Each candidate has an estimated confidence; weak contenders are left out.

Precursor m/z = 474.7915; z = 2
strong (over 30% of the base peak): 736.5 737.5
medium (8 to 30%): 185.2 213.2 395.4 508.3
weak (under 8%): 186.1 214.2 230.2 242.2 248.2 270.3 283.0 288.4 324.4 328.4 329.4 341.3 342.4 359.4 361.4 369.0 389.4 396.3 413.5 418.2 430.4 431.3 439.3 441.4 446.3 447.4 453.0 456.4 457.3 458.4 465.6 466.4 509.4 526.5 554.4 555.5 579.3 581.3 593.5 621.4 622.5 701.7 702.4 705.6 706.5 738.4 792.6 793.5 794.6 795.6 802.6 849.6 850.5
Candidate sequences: {"VLDLIFTK": "99%"}
Modified residues: none | Calculated monoisotopic mass: 947.5692 Da | Error: -0.8 ppm | Bond coverage: 6 of 7 | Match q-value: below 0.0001
Fragment matches: 185.2 a2, 213.2 b2, 248.2 y2, 328.4 b3, 369.0 y6²⁺, 395.4 y3, 396.3 y3 M+1, 441.4 b4, 508.3 y4, 509.4 y4 M+1, 554.4 b5, 555.5 b5 M+1, 621.4 y5, 622.5 y5 M+1, 736.5 y6, 737.5 y6 M+1, 849.6 y7, 850.5 y7 M+1

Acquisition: Species listed for the study: Bathymodiolus thermophilus and Bathymodiolus azoricus. Sample conditions: material: gill tissue. The protease used was trypsin. MS2 resolution: low (0.5 m/z tolerance).